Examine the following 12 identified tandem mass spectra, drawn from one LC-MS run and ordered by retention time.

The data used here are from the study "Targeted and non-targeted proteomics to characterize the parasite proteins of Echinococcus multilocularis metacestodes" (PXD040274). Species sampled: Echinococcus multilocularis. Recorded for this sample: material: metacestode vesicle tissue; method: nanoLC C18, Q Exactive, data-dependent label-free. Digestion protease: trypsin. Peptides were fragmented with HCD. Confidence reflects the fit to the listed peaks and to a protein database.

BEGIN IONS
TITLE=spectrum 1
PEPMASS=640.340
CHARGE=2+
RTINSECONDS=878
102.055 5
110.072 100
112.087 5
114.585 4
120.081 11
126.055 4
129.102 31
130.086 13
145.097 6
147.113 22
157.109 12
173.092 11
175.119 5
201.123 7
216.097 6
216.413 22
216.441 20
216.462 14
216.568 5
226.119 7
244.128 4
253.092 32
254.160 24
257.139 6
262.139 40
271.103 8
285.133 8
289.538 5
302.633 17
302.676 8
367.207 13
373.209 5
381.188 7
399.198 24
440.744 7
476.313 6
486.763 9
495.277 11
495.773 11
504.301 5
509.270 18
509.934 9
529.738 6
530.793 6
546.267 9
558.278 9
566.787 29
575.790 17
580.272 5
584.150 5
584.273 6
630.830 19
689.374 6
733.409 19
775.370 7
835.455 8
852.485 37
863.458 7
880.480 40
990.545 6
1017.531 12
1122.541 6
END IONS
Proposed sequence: RPHITQFHDK picked at isotope +1 - almost certain, 99%
Order taken from the database: R1-P2, H3-I4, T5-Q6
Peaks accounted for:
110.072 → Imm-H
112.087 → Imm-R-NH3
120.081 → Imm-F
129.102 → y1-H2O
130.086 → y1-NH3
147.113 → y1
244.128 → y2-H2O
253.092 → int(HD)
254.160 → b2
257.139 → int(FH-CO)
262.139 → y2
285.133 → int(FH)
367.207 → b6 2+
373.209 → b3-H2O
381.188 → y3-H2O
399.198 → y3
440.744 → b7 2+
504.301 → b4
509.270 → b8 2+
546.267 → y4
558.278 → b9-NH3 2+
566.787 → b9 2+
630.830 → prec-H2O 2+
733.409 → b6
775.370 → y6
852.485 → a7
863.458 → b7-NH3
880.480 → b7
1017.531 → b8

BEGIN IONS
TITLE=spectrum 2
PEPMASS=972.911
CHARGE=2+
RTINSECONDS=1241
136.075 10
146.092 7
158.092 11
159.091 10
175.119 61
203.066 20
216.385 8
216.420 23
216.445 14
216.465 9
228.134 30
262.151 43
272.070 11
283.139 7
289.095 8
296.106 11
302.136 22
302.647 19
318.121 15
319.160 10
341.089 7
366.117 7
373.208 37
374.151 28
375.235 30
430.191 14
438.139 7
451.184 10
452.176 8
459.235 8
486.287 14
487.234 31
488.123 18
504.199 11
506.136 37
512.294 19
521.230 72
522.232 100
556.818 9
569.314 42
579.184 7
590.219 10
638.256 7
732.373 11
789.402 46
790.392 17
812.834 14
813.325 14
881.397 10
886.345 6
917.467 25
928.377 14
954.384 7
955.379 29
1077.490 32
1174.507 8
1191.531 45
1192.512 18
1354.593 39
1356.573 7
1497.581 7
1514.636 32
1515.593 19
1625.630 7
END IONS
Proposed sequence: SDVQC[Carbamidomethyl]YNC[Carbamidomethyl]QGYGHISR picked at isotope +1 - almost certain, 99%
Order taken from the database: S1-D2
Peaks accounted for:
136.075 → Imm-Y
158.092 → y1-NH3
175.119 → y1
203.066 → b2
228.134 → int(VQ)
262.151 → y2
289.095 → int(QC[Carbamidomethyl])
302.136 → b3
375.235 → y3
430.191 → b4
459.235 → y8 2+
512.294 → y4
569.314 → y5
590.219 → b5
732.373 → y6
789.402 → y7
812.834 → y13-H2O 2+
813.325 → y13-NH3 2+
917.467 → y8
1077.490 → y9
1174.507 → y10-NH3
1191.531 → y10
1354.593 → y11
1497.581 → y12-NH3
1514.636 → y12

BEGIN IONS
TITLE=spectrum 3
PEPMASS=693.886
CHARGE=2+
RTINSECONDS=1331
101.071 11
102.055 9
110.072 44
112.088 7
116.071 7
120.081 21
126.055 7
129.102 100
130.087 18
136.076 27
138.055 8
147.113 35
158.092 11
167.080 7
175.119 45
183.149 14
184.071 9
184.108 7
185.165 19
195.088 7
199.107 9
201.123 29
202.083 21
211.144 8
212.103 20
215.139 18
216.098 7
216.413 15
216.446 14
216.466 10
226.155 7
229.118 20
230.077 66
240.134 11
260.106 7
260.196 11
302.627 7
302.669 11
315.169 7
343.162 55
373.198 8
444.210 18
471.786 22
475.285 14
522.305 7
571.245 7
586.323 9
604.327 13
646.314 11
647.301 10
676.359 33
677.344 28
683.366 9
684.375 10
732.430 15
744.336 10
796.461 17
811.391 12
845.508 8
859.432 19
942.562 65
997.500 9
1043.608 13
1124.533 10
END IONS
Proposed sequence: NDLTPIKESQLK picked at isotope +1 - almost certain, 99%
Order taken from the database: N1-D2, S9-Q10
Peaks accounted for:
101.071 → Imm-Q
102.055 → Imm-E
129.102 → y1-H2O
130.087 → y1-NH3
147.113 → y1
202.083 → a2
230.077 → b2
260.196 → y2
315.169 → a3
343.162 → b3
444.210 → b4
471.786 → y8 2+
475.285 → y4
522.305 → y9 2+
586.323 → y5-H2O
604.327 → y5
684.375 → prec-H2O 2+
732.430 → y6
845.508 → y7
942.562 → y8
1043.608 → y9

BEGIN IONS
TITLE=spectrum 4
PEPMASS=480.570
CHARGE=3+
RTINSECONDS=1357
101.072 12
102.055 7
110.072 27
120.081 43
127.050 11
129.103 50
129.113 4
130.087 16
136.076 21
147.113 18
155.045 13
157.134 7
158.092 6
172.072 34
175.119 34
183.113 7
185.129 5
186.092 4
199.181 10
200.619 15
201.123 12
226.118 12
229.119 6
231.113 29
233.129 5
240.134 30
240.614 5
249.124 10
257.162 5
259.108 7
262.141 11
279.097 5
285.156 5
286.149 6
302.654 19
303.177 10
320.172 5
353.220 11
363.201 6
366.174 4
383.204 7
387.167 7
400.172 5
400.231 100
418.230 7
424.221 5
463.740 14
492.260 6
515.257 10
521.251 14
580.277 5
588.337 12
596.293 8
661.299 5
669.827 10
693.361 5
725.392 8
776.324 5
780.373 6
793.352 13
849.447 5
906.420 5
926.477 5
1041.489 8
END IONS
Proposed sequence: EFQKYDLDPQR picked at isotope +1 - almost certain, 99%
Order taken from the database: E1-L7
Peaks accounted for:
101.072 → Imm-Q
102.055 → a1
120.081 → Imm-F
129.113 → Imm-R
136.076 → Imm-Y
158.092 → y1-NH3
175.119 → y1
200.619 → y3 2+
249.124 → a2
259.108 → b2-H2O
286.149 → y2-NH3
303.177 → y2
383.204 → y3-NH3
387.167 → b3-H2O
400.231 → y3
515.257 → y4
793.352 → b6-H2O

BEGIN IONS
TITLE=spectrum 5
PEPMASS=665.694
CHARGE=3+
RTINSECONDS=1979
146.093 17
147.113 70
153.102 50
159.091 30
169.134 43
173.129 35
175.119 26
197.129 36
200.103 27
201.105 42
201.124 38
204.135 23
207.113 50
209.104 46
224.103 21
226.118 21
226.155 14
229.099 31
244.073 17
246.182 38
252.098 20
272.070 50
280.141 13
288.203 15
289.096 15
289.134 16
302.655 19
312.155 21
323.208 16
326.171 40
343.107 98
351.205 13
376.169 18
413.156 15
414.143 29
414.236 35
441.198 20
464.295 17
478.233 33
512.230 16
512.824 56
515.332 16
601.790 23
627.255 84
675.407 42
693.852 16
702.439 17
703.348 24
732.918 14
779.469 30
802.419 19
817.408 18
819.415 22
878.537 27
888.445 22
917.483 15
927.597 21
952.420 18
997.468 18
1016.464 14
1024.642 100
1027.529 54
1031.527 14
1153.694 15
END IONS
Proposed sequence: QC[Carbamidomethyl]AAVDPVEPPKILTEVK picked at isotope +1 - almost certain, 99%
Order taken from the database: Q1-C2, A3-V5, P7-V8, P11-K12, I13-E16
Peaks accounted for:
147.113 → y1
246.182 → y2
272.070 → b2-NH3
289.096 → b2
312.155 → int(VDP)
323.208 → int(PPK)
326.171 → int(PVE)
343.107 → b3-NH3
413.156 → b4-H2O
414.143 → b4-NH3
441.198 → int(DPVE)
464.295 → y8 2+
512.230 → b5-H2O
512.824 → y9 2+
627.255 → b6-H2O
675.407 → y12 2+
702.439 → y6
732.918 → y13 2+
927.597 → y8
952.420 → b9-H2O
1024.642 → y9
1153.694 → y10

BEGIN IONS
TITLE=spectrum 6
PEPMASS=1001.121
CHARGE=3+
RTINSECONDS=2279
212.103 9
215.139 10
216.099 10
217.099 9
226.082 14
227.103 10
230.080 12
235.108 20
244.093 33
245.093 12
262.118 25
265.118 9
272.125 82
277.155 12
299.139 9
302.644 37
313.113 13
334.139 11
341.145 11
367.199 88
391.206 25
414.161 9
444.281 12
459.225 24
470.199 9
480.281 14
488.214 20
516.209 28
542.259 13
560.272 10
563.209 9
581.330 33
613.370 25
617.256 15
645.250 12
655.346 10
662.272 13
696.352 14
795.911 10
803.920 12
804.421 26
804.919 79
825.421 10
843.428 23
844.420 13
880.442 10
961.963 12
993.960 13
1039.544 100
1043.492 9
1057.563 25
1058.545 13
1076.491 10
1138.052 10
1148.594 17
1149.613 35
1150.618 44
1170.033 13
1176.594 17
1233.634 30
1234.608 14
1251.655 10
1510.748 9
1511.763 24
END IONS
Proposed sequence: VGDFNESTYYM[Oxidation]ESNLGHPVFDTIYGK picked at isotope +2 - highly likely, 90%
Order taken from the database: V1-D3, F4-E6, S7-Y9, Y10-L15, P18-V19, Y24-K26
Peaks accounted for:
272.125 → b3
367.199 → y3
391.206 → int(GHPV)
459.225 → int(PVFD)
480.281 → y4
516.209 → b5-NH3
560.272 → int(PVFDT)
581.330 → y5
645.250 → b6-NH3
662.272 → b6
696.352 → y6
825.421 → y7-H2O
843.428 → y7
961.963 → y17-CH4SO 2+
993.960 → y17 2+
1039.544 → y9
1176.594 → y10
1233.634 → y11

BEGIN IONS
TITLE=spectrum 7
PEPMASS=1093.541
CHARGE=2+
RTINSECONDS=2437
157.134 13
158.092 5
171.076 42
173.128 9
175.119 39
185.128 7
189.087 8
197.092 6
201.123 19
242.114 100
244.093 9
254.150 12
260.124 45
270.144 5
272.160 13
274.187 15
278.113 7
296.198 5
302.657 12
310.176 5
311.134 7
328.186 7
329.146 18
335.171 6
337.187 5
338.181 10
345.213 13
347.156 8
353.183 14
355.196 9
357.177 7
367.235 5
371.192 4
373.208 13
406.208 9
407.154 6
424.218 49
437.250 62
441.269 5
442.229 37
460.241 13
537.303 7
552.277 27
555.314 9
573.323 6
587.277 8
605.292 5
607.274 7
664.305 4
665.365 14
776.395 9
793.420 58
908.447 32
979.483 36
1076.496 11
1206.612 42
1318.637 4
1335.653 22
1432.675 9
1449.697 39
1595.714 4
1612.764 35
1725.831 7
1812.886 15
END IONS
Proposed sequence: STAISLYNELNADQLDYVR picked at isotope +1 - almost certain, 99%
Order taken from the database: S1-T2, E9-A12
Peaks accounted for:
157.134 → int(AI-CO)
158.092 → y1-NH3
171.076 → b2-H2O
173.128 → int(IS-CO)
175.119 → y1
185.128 → int(AI)
189.087 → b2
201.123 → int(IS)
242.114 → b3-H2O
244.093 → int(NE)
254.150 → int(AIS-H2O)
260.124 → b3
272.160 → int(AIS)
274.187 → y2
278.113 → int(YN)
345.213 → a4
355.196 → b4-H2O
357.177 → int(NEL)
373.208 → b4
407.154 → int(YNE)
437.250 → y3
442.229 → b5-H2O
460.241 → b5
552.277 → y4
555.314 → b6-H2O
573.323 → b6
665.365 → y5
776.395 → y6-NH3
793.420 → y6
908.447 → y7
1076.496 → y9-NH3
1318.637 → y11-NH3
1335.653 → y11
1432.675 → y12-NH3
1449.697 → y12
1612.764 → y13
1725.831 → y14
1812.886 → y15

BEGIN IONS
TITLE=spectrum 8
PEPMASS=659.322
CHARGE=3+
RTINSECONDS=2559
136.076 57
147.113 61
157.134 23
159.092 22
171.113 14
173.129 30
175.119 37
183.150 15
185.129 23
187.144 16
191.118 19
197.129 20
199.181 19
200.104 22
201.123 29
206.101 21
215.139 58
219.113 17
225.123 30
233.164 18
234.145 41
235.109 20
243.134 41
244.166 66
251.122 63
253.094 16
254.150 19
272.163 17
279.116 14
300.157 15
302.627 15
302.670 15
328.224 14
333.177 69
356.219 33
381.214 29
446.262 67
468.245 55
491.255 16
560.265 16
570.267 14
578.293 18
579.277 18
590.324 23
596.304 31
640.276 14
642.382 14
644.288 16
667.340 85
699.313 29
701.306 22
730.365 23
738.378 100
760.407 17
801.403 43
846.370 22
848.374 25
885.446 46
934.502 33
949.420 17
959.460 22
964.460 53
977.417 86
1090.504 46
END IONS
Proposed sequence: MFIDHGFELFAAQSFSK picked at isotope +1 - almost certain, 99%
Order taken from the database: M1-F2, I3-H5
Peaks accounted for:
147.113 → y1
234.145 → y2
251.122 → a2
279.116 → b2
381.214 → y3
468.245 → y4
491.255 → y9-NH3 2+
578.293 → y5-H2O
579.277 → y5-NH3
596.304 → y5
644.288 → b5
667.340 → y6
701.306 → b6
738.378 → y7
848.374 → b7
885.446 → y8
949.420 → a8
977.417 → b8
1090.504 → b9

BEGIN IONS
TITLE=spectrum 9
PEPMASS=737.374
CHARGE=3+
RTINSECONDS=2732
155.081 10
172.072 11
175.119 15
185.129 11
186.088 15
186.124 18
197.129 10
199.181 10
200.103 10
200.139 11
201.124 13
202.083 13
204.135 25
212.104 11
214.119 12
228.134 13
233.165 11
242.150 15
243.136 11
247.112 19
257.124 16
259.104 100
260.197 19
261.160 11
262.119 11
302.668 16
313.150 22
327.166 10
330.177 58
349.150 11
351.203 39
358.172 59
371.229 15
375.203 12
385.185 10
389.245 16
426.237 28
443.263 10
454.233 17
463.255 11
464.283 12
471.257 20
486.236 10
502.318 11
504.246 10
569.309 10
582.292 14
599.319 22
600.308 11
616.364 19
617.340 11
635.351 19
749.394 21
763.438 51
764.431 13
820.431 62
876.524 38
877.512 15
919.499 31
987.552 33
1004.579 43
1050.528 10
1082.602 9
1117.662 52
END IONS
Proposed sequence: GAAGQIAYNLSNMVANGNLFGK - almost certain, 99%
Order taken from the database: G1-A3, I6-A7, Y8-N12, G17-N18, G21-K22
Peaks accounted for:
186.124 → y2-H2O
200.103 → b3
204.135 → y2
257.124 → b4
349.150 → int(AYN)
351.203 → y3
375.203 → y7 2+
385.185 → b5
464.283 → y4
569.309 → b7
635.351 → y6
749.394 → y7
820.431 → y8
919.499 → y9
1050.528 → y10

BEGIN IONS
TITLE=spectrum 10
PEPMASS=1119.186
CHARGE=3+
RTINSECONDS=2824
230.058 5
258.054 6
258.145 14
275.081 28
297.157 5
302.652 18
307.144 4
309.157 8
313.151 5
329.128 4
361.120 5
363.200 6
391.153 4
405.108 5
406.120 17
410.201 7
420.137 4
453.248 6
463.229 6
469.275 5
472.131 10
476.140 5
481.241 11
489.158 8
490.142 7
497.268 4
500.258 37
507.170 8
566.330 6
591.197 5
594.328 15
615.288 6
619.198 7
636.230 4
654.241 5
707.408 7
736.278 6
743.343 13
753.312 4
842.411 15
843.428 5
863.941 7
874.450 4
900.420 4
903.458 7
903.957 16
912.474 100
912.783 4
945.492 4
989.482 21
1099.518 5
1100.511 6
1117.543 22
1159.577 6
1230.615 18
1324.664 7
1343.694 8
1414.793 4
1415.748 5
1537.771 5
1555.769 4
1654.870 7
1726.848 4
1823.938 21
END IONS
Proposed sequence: C[Carbamidomethyl]NMTFVDC[Carbamidomethyl]EAFGVPPNTALIQFVQDHSTR picked at isotope +1 - almost certain, 99%
Order taken from the database: C1-N2, D7-V13, P15-A18, S27-R29
Peaks accounted for:
258.054 → b2-NH3
275.081 → b2
309.157 → int(PPN)
313.151 → int(PNT)
361.120 → int(C[Carbamidomethyl]EA)
363.200 → y3
405.108 → int(DC[Carbamidomethyl]E)
406.120 → b3
410.201 → int(PPNT)
481.241 → int(PPNTA)
489.158 → b4-H2O
490.142 → b4-NH3
497.268 → int(PNTAL)
500.258 → y4
507.170 → b4
594.328 → int(PPNTAL)
615.288 → y5
636.230 → b5-H2O
654.241 → b5
736.278 → b6-NH3
743.343 → y6
753.312 → b6
842.411 → y7
863.941 → y15 2+
903.458 → y16-H2O 2+
903.957 → y16-NH3 2+
912.474 → y16 2+
989.482 → y8
1099.518 → y9-H2O
1100.511 → y9-NH3
1117.543 → y9
1230.615 → y10
1343.694 → y11
1823.938 → y16

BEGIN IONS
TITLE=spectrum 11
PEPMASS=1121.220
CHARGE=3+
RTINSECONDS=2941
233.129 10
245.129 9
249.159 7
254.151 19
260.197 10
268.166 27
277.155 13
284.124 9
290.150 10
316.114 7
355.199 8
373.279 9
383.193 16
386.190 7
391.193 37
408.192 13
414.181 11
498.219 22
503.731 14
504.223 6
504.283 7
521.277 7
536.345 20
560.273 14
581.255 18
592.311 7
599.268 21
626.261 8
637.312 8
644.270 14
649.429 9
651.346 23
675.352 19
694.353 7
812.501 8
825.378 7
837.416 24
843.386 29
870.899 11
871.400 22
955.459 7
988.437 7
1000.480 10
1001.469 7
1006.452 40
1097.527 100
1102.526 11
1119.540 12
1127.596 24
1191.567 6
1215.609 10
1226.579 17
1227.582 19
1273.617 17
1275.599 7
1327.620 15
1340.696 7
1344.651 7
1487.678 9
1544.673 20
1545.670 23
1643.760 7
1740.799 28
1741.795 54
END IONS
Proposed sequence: TIPEGVDTPFYLATLPVGC[Carbamidomethyl]TEPYGEFISER picked at isotope +3 - highly likely, 90%
Order taken from the database: T1-T8, P9-L15, G18-C19, G24-E25, S28-R30
Peaks accounted for:
254.151 → int(PVG)
284.124 → int(PEG)
383.193 → int(PEGV)
391.193 → y3
408.192 → int(PFY)
414.181 → int(PVGC[Carbamidomethyl])
498.219 → int(PEGVD)
504.283 → y4
521.277 → int(PFYL)
592.311 → int(PFYLA)
599.268 → int(PEGVDT)
644.270 → int(PVGC[Carbamidomethyl]TE)
651.346 → y5
694.353 → b7-H2O
837.416 → y7
870.899 → y15 2+
871.400 → y15 2+ M+1
1000.480 → y8
1097.527 → y9
1226.579 → y10
1227.582 → y10 M+1
1273.617 → y22 2+
1327.620 → y11
1544.673 → y13
1545.670 → y13 M+1
1643.760 → y14
1740.799 → y15
1741.795 → y15 M+1

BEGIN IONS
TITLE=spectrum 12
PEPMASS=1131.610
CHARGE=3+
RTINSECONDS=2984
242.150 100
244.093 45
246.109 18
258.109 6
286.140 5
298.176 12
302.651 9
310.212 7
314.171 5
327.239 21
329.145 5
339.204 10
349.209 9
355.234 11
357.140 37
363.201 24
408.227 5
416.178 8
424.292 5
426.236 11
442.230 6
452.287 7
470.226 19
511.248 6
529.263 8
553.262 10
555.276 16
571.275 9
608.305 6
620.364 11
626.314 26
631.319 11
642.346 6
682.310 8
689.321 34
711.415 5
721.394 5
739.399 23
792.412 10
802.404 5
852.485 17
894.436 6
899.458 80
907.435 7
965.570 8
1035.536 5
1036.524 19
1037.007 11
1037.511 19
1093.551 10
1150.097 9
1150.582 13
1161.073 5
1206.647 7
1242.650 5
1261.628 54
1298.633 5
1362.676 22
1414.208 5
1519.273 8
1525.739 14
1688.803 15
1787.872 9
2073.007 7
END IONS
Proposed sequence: AGLLPLSQEAIILGEVVYYTPQHPLPNDSTR picked at isotope +1 - highly likely, 90%
Order taken from the database: A1-L3, S7-I11, G14-V16, P21-Q22, P26-D28, S29-R31
Peaks accounted for:
242.150 → b3
258.109 → int(QE)
286.140 → int(GEV)
298.176 → int(PLS)
314.171 → int(EAI)
327.239 → a4
329.145 → int(QEA)
355.234 → b4
363.201 → y3
416.178 → int(SQEA)
424.292 → a5
426.236 → int(PLSQ)
442.230 → int(QEAI)
452.287 → b5
555.276 → int(PLSQE)
626.314 → int(PLSQEA)
631.319 → y11 2+
689.321 → y6
802.404 → y7
894.436 → y15 2+
899.458 → y8
1036.524 → y9
1037.007 → y18 2+
1037.511 → y18 2+ M+1
1093.551 → y19 2+
1150.097 → y20 2+
1261.628 → y11
1362.676 → y12
1414.208 → y25 2+
1519.273 → y27 2+
1525.739 → y13
1688.803 → y14
1787.872 → y15
2073.007 → y18